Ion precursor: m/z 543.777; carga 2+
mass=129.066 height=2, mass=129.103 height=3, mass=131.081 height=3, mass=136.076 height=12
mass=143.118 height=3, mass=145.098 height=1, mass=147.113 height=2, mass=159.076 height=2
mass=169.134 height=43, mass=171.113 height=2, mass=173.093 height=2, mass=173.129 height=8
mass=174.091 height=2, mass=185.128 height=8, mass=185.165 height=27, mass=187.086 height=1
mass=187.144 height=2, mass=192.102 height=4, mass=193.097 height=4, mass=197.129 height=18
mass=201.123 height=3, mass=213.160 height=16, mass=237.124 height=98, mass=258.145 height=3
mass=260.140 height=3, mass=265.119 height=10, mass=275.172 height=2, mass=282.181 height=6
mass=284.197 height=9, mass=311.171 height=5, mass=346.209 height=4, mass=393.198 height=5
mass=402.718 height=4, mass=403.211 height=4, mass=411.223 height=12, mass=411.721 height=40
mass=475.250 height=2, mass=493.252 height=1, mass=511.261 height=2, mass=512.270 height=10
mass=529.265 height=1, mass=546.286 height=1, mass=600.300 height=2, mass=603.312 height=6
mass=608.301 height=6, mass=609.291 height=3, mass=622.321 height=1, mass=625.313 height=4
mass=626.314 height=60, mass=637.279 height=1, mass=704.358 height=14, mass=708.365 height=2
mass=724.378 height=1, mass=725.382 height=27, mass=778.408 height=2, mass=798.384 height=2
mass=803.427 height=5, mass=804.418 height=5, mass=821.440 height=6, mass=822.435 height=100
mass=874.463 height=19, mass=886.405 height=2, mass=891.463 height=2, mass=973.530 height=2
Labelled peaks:
y1 +R[Label:13C(6)15N(4)] 185.13
y3 +PE 411.22
y4 +T 512.27
y5 +N 626.31
y6 +V 725.38
y7 +P 822.44
y7++ 411.72
y8++ +Y 493.25
b2 +TY 265.12
y5-H2O 608.30
y5-NH3 609.29
y7-H2O 804.42
y7-H2O++ 402.72
y7-NH3++ 403.21
a2 237.12
internal-PV-CO 169.13
internal-PV 197.13
internal-PVN 311.17
imm. Y 136.08
Best hit: TYPVNTPER[Label:13C(6)15N(4)] (prob. 0.99)
Mods: a heavy SILAC label on R9 | Share of listed intensity explained: 70% | Cleavages seen: 7 of 8 | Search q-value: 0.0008 | Source protein: DnaJ homolog subfamily C member 2 (DNAJC2, Q99543) | Location: 568-576 | Neutral mass: 1085.539 Da

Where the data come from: Organism(s): Homo sapiens. Sample conditions: strain: HAP1; material: cells; dose: 5 µM; time: 4 hours; extract: diGly (ubiquitin remnant) peptide enrichment. Digestion: trypsin. Fragmentation was carried out by HCD, with Q Exactive Plus as the instrument.